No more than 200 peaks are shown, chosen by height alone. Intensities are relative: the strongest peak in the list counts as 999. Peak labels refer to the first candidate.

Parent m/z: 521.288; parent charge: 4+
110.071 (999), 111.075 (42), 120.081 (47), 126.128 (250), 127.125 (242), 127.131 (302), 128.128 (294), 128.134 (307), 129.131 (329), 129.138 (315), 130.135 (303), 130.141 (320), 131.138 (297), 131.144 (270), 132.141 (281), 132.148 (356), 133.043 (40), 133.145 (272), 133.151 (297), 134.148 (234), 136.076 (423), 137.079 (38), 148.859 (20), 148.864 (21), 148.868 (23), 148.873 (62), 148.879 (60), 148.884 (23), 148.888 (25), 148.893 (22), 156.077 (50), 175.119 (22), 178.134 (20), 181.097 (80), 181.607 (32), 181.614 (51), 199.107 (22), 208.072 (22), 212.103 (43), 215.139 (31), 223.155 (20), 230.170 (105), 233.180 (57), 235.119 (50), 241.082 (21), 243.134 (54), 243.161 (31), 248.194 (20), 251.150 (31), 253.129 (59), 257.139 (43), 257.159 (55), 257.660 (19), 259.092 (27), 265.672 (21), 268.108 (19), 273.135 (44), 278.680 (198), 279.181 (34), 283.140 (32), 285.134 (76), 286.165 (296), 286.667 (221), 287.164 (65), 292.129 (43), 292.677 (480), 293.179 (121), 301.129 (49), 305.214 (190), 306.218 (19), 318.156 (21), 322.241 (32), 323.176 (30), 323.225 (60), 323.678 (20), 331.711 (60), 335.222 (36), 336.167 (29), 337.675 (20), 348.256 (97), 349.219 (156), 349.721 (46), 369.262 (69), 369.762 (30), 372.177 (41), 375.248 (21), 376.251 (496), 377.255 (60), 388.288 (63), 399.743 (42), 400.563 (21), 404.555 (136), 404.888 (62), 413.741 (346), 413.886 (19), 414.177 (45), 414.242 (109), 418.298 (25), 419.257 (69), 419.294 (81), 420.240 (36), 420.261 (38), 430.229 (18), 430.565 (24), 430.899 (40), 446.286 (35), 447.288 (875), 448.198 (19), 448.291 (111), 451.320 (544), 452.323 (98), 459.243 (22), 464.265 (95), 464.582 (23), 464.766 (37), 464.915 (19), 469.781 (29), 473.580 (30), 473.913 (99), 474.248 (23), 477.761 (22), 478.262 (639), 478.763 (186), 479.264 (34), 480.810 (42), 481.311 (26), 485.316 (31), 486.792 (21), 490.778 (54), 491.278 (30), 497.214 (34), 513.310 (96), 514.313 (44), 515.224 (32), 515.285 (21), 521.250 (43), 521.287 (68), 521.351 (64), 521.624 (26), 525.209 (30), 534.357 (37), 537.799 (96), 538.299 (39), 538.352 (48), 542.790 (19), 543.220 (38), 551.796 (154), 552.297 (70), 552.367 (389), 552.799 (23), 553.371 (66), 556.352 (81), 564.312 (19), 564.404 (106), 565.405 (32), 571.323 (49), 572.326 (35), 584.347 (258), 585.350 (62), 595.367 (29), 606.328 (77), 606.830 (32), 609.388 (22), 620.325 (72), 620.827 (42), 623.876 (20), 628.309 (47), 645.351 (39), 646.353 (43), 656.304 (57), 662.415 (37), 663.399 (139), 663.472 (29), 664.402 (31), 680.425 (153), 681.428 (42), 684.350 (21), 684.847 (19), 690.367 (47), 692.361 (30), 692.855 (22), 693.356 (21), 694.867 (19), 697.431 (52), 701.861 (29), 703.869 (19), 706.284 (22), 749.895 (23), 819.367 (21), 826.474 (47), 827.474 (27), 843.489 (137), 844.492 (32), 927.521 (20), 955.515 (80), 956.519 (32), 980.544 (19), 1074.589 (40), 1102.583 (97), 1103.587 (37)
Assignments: 451.320: y1 | 552.367: y2 | 680.425: y3 | 843.489: y4 | 980.544: y5 | 490.778: y5++ | 564.312: y6++ | 749.895: y9++ | 376.251: b1 | 447.288: b2 | 584.347: b3 | 292.677: b3++ | 697.431: b4 | 349.219: b4++ | 826.474: b5 | 413.741: b5++ | 955.515: b6 | 478.262: b6++ | 1102.583: b7 | 551.796: b7++ | 620.325: b8++ | 413.886: b8+++ | 701.861: b9++ | 534.357: y2-H2O | 662.415: y3-H2O | 663.399: y3-NH3 | 331.711: y3-H2O++ | 684.350: y8-H2O++ | 542.790: b7-H2O++ | 348.256: a1 | 419.294: a2 | 556.352: a3 | 927.521: a6 | 1074.589: a7 | 521.287: precursor++++ | 215.139: internal LE-CO | 223.155: internal HL-CO | 241.082: internal EE-H2O | 243.134: internal LE | 251.150: internal HL | 257.139: internal FH-CO | 259.092: internal EE | 273.135: internal HY-CO | 285.134: internal FH | 292.129: internal YQ | 301.129: internal HY | 372.177: internal LEE | 414.177: internal EFH | 448.198: internal FHY | 543.220: internal EEFH | 110.071: imm. H | 120.081: imm. F | 136.076: imm. Y | 305.214: intact tag | 126.128: tag reporter | 127.125: tag reporter | 127.131: tag reporter | 128.128: tag reporter | 128.134: tag reporter | 129.131: tag reporter | 129.138: tag reporter | 130.135: tag reporter | 130.141: tag reporter | 131.138: tag reporter | 131.144: tag reporter | 132.141: tag reporter | 132.148: tag reporter | 133.145: tag reporter | 133.151: tag reporter | 134.148: tag reporter | 111.075: imm. H M+1 | 137.079: imm. Y M+1 | 293.179: b3++ M+1 | 306.218: intact tag M+1 | 349.721: b4++ M+1 | 377.255: b1 M+1 | 414.242: b5++ M+1 | 448.291: b2 M+1 | 452.323: y1 M+1 | 478.763: b6++ M+1 | 479.264: b6++ M+2 | 491.278: y5++ M+1 | 552.297: b7++ M+1 | 552.799: b7++ M+2 | 553.371: y2 M+1 | 585.350: b3 M+1 | 620.827: b8++ M+1 | 664.402: y3-NH3 M+1 | 681.428: y3 M+1 | 684.847: y8-H2O++ M+1 | 827.474: b5 M+1 | 844.492: y4 M+1 | 956.519: b6 M+1 | 1103.587: b7 M+1
Potential peptides:
1. (tmtpro)-AAHLEEFHYQTK(tmtpro) (very high)
Formula: C83[13C]14H146N20[15N]4O26
Theoretical neutral mass: 2081.1191 Da
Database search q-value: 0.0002
From protein: Erythroid differentiation-related factor 1 (EDRF1, Q3B7T1)
Taxon: Homo sapiens
Order not shown by the fragments: none

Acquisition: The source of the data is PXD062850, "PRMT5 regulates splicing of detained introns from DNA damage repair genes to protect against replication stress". Organism of origin: Homo sapiens. Sample details: material: Merkel cell carcinoma cells. Peptides were produced with trypsin as the protease. Fragmentation: HCD; instrument: Orbitrap Eclipse.